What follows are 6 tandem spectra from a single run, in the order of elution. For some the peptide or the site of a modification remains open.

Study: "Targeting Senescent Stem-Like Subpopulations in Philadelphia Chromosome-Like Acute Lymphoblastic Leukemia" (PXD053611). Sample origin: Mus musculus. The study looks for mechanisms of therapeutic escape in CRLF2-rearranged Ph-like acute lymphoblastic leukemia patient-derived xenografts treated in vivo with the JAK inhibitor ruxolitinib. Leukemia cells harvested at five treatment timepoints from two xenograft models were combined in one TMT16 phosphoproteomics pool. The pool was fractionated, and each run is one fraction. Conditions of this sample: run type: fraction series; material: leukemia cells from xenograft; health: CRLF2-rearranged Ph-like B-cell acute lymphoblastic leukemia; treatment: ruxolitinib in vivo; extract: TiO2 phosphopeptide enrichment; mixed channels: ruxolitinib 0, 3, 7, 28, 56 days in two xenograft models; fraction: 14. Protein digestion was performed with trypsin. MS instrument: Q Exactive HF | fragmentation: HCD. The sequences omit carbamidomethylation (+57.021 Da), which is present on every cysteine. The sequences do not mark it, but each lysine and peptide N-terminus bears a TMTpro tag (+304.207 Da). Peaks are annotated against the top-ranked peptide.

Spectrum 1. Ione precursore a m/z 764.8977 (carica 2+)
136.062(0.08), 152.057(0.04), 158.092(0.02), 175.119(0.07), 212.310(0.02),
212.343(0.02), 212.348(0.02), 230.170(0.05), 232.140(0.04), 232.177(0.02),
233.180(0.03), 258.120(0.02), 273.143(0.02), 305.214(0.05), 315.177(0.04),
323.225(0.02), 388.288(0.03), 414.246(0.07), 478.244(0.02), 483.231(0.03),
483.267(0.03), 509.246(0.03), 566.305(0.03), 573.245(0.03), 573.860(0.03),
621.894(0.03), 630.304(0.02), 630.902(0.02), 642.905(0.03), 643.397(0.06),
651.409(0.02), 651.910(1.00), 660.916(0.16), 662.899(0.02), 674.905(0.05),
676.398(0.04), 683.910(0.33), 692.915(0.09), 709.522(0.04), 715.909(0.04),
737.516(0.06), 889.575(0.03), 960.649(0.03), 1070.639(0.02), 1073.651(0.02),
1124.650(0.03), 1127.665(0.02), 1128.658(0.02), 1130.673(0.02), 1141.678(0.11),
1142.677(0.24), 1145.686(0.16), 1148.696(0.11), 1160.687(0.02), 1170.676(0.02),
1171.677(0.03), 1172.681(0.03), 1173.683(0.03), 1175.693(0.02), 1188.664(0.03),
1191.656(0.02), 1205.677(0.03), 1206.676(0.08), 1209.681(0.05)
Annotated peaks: 175.119 (y1 +R) | 232.140 (y2 +G) | 478.244 (y4 +VM(+15.99)) | 737.516 (b1 +K) | 158.092 (y1-NH3) | 315.177 (y3-CH4SO) | 414.246 (y4-CH4SO) | 709.522 (a1) | 715.909 (p-H3PO4++) | 305.214 (intact tag)
Plausible peptides:
1. KM(+15.99)S(+79.97)VM(+15.99)GR: 0.90
PTMs: oxidation on M2, phosphorylation on S3 and oxidation on M5
Formula: C48[13C]14H112N13[15N]4O20PS2
Protein match: Pogo transposable element with ZNF domain (Pogz, Q8BZH4)

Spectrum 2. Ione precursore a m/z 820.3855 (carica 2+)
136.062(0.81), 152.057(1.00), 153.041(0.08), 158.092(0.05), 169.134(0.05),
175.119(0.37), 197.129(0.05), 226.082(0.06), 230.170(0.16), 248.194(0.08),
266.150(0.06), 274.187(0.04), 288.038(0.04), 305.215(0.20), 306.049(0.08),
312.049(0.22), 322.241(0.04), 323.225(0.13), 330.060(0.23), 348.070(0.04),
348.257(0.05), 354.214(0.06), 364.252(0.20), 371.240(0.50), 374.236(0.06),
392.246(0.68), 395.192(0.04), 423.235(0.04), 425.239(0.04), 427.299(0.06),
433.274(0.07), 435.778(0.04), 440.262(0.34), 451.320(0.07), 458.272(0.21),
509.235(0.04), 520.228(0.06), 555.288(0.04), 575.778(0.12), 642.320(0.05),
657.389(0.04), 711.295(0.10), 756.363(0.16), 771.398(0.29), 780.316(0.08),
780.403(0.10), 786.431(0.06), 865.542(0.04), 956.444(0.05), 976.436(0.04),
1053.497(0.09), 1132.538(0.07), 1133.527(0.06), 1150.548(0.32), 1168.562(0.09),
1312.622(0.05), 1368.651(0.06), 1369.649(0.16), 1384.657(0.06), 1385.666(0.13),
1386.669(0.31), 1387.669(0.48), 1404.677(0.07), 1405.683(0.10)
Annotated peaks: 175.119 (y1 +R) | 274.187 (y2 +V) | 371.240 (y3 +P) | 392.246 (b1 +S) | 657.389 (b4 +PPA) | 786.431 (b5 +E) | 158.092 (y1-NH3) | 354.214 (y3-NH3) | 440.262 (y4-H3PO4) | 520.228 (y4-H2O) | 555.288 (y5-H3PO4) | 642.320 (y6-H3PO4) | 756.363 (y7-H3PO4) | 956.444 (y9-H3PO4) | 1053.497 (y10-H3PO4) | 1150.548 (y11-H3PO4) | 575.778 (y11-H3PO4++) | 364.252 (a1) | 771.398 (p-H3PO4++) | 266.150 (internal PPA) | 395.192 (internal PPAE) | 509.235 (internal PPAEN) | 305.215 (intact tag)
Plausible peptides:
1. SPPAENSDS(+79.97)PVR: 0.90
2. SPPAENS(+79.97)DSPVR: 0.10
Too few site-determining ions to place the modification firmly.
PTMs: phosphorylation on S9
Formula: C59[13C]7H108N17[15N]2O27P
Protein match: Supervillin (Svil, Q8K4L3)

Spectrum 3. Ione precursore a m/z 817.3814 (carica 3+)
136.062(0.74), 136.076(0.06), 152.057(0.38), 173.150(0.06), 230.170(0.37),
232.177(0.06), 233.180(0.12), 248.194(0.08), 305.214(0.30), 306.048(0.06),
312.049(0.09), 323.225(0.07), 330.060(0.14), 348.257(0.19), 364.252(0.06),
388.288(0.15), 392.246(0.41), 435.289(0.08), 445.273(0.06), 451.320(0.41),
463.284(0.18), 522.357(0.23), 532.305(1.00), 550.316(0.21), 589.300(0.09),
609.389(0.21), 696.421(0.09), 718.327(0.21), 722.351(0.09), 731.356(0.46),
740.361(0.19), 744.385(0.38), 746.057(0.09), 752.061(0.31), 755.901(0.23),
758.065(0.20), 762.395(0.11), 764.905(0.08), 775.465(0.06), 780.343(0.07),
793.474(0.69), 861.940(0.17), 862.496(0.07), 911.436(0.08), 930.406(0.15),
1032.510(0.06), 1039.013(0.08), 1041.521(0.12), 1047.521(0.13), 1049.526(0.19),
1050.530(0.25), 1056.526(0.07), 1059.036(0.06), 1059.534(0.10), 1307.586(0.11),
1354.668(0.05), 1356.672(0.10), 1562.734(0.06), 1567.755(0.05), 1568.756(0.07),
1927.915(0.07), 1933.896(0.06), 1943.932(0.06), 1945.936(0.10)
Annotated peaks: 451.320 (y1 +K) | 522.357 (y2 +A) | 609.389 (y3 +S) | 696.421 (y4 +S) | 793.474 (y5 +P) | 392.246 (b1 +S) | 463.284 (b2 +A) | 775.465 (y5-H2O) | 862.496 (y6-H3PO4) | 755.901 (y11-H3PO4++) | 861.940 (y13-H3PO4++) | 445.273 (b2-H2O) | 532.305 (b3-H3PO4) | 744.385 (b5-H3PO4) | 589.300 (b8-H3PO4++) | 780.343 (b11-H3PO4++) | 364.252 (a1) | 435.289 (a2) | 136.076 (Imm-Y) | 305.214 (intact tag)
Plausible peptides:
1. SAS(+79.97)PDYNRTNS(+79.97)PSSAK: 0.95
PTMs: phosphorylation on S3 and phosphorylation on S11
Formula: C84[13C]14H160N24[15N]4O40P2
Protein match: E3 ubiquitin-protein ligase TRIP12 (Trip12, G5E870)

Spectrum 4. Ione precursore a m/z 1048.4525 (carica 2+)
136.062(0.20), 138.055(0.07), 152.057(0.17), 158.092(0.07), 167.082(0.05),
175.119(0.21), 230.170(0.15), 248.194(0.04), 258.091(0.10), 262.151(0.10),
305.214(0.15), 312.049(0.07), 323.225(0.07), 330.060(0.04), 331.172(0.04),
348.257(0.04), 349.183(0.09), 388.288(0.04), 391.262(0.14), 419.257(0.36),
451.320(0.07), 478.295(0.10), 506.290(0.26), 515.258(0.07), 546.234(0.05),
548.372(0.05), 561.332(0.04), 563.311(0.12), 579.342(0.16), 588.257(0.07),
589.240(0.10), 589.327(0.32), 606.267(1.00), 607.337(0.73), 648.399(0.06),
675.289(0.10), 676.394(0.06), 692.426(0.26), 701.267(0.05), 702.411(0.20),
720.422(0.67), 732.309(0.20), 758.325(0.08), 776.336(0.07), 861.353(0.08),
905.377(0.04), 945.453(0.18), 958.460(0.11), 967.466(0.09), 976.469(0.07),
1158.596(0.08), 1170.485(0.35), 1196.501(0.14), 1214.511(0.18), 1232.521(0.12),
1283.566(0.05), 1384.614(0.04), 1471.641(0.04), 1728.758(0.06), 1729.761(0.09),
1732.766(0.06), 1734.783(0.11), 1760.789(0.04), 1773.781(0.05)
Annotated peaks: 175.119 (y1 +R) | 262.151 (y2 +S) | 349.183 (y3 +S) | 606.267 (y5 +PC) | 419.257 (b1 +N) | 506.290 (b2 +S) | 607.337 (b3 +T) | 720.422 (b4 +L) | 158.092 (y1-NH3) | 331.172 (y3-H2O) | 588.257 (y5-H2O) | 589.240 (y5-NH3) | 675.289 (y6-H3PO4) | 776.336 (y7-H3PO4) | 905.377 (y8-H3PO4) | 589.327 (b3-H2O) | 702.411 (b4-H2O) | 1158.596 (b8-CH4SO) | 391.262 (a1) | 478.295 (a2) | 579.342 (a3) | 692.426 (a4) | 258.091 (internal PC) | 305.214 (intact tag)
Plausible peptides:
1. NSTLPM(+15.99)EETS(+79.97)PCSSR: 0.98
PTMs: oxidation on M6 and phosphorylation on S10
Formula: C74[13C]7H136N21[15N]2O35PS2
Protein match: Histone-lysine N-methyltransferase SETD2 (Setd2, E9Q5F9)

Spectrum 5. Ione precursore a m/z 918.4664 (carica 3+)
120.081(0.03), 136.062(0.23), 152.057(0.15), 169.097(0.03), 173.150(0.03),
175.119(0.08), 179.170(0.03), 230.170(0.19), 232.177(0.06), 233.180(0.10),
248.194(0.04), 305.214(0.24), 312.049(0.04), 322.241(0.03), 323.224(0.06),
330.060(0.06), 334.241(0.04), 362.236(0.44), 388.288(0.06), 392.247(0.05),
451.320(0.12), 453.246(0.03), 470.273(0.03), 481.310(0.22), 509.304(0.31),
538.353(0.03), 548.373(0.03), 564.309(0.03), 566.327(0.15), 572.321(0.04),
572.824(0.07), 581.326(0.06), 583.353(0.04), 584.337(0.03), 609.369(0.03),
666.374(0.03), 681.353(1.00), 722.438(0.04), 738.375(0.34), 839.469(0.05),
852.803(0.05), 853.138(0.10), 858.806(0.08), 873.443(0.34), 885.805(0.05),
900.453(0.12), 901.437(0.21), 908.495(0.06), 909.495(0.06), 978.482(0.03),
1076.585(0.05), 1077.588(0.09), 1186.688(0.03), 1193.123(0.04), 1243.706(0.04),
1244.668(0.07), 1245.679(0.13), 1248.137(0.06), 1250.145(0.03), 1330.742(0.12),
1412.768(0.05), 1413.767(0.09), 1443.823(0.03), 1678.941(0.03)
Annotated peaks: 451.320 (y1 +K) | 538.353 (y2 +S) | 722.438 (y4 +PS) | 1186.688 (y9) | 1243.706 (y10 +G) | 1330.742 (y11 +S) | 1443.823 (y12 +I) | 839.469 (y14++ +PH) | 392.247 (b1 +S) | 978.482 (b9-H3PO4) | 885.805 (p-H3PO4+++) | 305.214 (intact tag)
Plausible peptides:
1. SGTGSGGST(+79.97)PHISGPGPGRPSSK: 0.30
2. SGTGS(+79.97)GGSTPHISGPGPGRPSSK: 0.25
3. SGT(+79.97)GSGGSTPHISGPGPGRPSSK: 0.15
4. SGTGSGGS(+79.97)TPHISGPGPGRPSSK: 0.10
Too few site-determining ions to place the modification firmly.
Protein match: BCL11 transcription factor A (Bcl11a, Q9QYE3)

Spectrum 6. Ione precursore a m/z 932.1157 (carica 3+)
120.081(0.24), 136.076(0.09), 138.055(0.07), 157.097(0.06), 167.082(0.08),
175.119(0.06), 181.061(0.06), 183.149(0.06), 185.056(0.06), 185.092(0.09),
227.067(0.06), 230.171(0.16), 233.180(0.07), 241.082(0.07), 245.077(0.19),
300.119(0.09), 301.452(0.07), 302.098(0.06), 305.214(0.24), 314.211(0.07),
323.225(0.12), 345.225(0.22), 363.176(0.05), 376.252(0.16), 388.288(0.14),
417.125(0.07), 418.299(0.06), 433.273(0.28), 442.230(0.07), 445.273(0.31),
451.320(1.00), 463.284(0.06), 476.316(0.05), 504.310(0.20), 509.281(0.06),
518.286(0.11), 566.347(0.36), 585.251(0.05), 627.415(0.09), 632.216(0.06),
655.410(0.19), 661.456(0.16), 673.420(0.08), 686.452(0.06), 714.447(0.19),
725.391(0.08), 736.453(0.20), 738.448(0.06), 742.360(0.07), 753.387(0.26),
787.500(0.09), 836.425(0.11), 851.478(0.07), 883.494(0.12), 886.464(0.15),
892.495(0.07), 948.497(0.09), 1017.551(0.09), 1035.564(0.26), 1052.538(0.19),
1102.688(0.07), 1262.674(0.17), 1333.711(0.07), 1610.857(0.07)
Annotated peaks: 451.320 (y1 +K) | 566.347 (y2 +D) | 736.453 (y4 +GL) | 851.478 (y5 +D) | 1035.564 (y7 +PS) | 518.286 (y7++) | 376.252 (b1 +A) | 753.387 (b4 +S(+79.97)PI) | 1017.551 (y7-H2O) | 509.281 (y7-H2O++) | 445.273 (b2-H3PO4) | 655.410 (b4-H3PO4) | 836.425 (b5-H2O) | 725.391 (a4) | 157.097 (internal PS-CO) | 167.082 (internal PS-H2O) | 185.092 (internal PS) | 227.067 (internal ED-H2O) | 245.077 (internal ED) | 300.119 (internal PSD) | 302.098 (internal DGE) | 417.125 (internal DGED) | 585.251 (internal PSDGLD) | 120.081 (Imm-F) | 305.214 (intact tag)
Plausible peptides:
1. AS(+79.97)PITNDGEDEFVPSDGLDK: 0.90
PTMs: phosphorylation on S2
Formula: C105[13C]14H187N24[15N]4O46P
Protein match: DNA topoisomerase 2-beta (Top2b, Q64511)